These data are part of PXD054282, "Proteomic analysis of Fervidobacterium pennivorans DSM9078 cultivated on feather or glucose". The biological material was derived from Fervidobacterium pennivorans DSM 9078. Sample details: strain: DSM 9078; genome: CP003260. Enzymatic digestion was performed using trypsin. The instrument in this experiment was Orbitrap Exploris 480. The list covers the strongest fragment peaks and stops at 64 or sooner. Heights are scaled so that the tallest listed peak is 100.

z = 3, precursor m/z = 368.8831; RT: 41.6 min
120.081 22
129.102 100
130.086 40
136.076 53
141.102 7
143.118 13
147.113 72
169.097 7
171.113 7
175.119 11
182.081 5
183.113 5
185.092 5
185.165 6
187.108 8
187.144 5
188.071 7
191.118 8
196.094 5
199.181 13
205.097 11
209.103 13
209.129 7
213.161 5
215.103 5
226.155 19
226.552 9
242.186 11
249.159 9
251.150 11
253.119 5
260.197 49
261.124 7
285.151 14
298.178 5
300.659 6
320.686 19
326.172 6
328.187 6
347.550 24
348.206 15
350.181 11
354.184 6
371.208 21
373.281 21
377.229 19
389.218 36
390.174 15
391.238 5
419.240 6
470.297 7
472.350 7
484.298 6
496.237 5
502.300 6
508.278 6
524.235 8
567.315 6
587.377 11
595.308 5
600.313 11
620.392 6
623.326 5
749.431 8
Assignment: M[Oxidation]ELKDVILK - near certain, 99%
Elemental formula: C49H89N11O15S | Calculated mass: 1103.6260 Da | Bonds covered: 5 of 8 | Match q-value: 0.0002 | Species: Fervidobacterium pennivorans | Residues whose order the peaks leave open: M1-K4
Matched peaks:
120.081 22 unassigned
129.102 100 y(1)-18
130.086 40 y(1)-17
136.076 53 unassigned
141.102 7 unassigned
143.118 13 unassigned
147.113 72 y(1)
169.097 7 unassigned
171.113 7 unassigned
175.119 11 unassigned
182.081 5 unassigned
183.113 5 unassigned
185.092 5 unassigned
185.165 6 unassigned
187.108 8 unassigned
187.144 5 y(3)(2+)
188.071 7 unassigned
191.118 8 unassigned
196.094 5 unassigned
199.181 13 unassigned
205.097 11 unassigned
209.103 13 unassigned
209.129 7 unassigned
213.161 5 unassigned
215.103 5 unassigned
226.155 19 unassigned
226.552 9 unassigned
242.186 11 y(2)-18
249.159 9 unassigned
251.150 11 unassigned
253.119 5 unassigned
260.197 49 y(2)
261.124 7 unassigned
285.151 14 unassigned
298.178 5 unassigned
300.659 6 unassigned
320.686 19 unassigned
326.172 6 b(3)-64
328.187 6 int(DVI)
347.550 24 prec-64(3+)
348.206 15 unassigned
350.181 11 unassigned
354.184 6 unassigned
371.208 21 unassigned
373.281 21 y(3)
377.229 19 unassigned
389.218 36 unassigned
390.174 15 unassigned
391.238 5 unassigned
419.240 6 unassigned
470.297 7 y(8)-18(2+)
472.350 7 y(4)
484.298 6 unassigned
496.237 5 unassigned
502.300 6 unassigned
508.278 6 unassigned
524.235 8 unassigned
567.315 6 unassigned
587.377 11 y(5)
595.308 5 unassigned
600.313 11 unassigned
620.392 6 unassigned
623.326 5 unassigned
749.431 8 unassigned